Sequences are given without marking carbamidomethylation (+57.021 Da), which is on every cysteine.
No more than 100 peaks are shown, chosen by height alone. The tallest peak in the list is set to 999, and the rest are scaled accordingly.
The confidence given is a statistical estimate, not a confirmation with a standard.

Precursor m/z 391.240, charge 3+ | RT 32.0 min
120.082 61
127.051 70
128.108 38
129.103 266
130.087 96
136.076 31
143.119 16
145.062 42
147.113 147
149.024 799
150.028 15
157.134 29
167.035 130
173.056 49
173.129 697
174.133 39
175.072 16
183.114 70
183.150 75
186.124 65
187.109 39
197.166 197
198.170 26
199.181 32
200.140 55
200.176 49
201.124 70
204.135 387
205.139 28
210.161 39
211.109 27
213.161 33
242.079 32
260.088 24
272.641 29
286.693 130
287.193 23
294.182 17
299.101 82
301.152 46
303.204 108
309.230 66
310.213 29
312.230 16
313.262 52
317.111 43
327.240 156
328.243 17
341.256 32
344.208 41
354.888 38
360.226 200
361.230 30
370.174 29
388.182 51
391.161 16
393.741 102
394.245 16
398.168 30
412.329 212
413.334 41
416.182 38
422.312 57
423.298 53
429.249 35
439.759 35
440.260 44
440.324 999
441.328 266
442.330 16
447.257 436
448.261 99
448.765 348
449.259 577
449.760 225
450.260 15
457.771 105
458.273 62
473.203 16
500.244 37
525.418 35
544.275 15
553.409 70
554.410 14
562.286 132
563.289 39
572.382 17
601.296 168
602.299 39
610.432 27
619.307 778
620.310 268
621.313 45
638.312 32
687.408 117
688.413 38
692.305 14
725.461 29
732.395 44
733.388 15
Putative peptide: KVVLIGDSGVGK
Certainty: 99%
PTMs: none | Bonds covered: 9 of 11
Peak annotations: 147.113 y1, 204.135 y2, 303.204 y3, 360.226 y4, 447.257 y5, 562.286 y6, 619.307 y7, 732.395 y8, 327.240 b3, 440.324 b4, 553.409 b5, 610.432 b6, 725.461 b7, 129.103 y1-H2O, 130.087 y1-NH3, 186.124 y2-H2O, 187.109 y2-NH3, 429.249 y5-H2O, 544.275 y6-H2O, 272.641 y6-H2O²⁺, 601.296 y7-H2O, 301.152 y7-H2O²⁺, 210.161 b2-H2O, 309.230 b3-H2O, 310.213 b3-NH3, 422.312 b4-H2O, 423.298 b4-NH3, 200.176 a2, 412.329 a4, 525.418 a5, 127.051 int. SG-H2O, 145.062 int. SG, 173.056 int. GD, 213.161 int. VL, 242.079 int. GDS-H2O, 260.088 int. GDS, 312.230 int. VVL, 317.111 int. GDSG, 205.139 y2 isotope, 328.243 b3 isotope, 361.230 y4 isotope, 413.334 a4 isotope, 441.328 b4 isotope, 442.330 b4 2nd isotope, 448.261 y5 isotope, 554.410 b5 isotope, 563.289 y6 isotope, 602.299 y7-H2O isotope, 620.310 y7 isotope, 621.313 y7 2nd isotope

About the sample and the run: Sampled organism(s): Homo sapiens. Note that fragmentation was by HCD.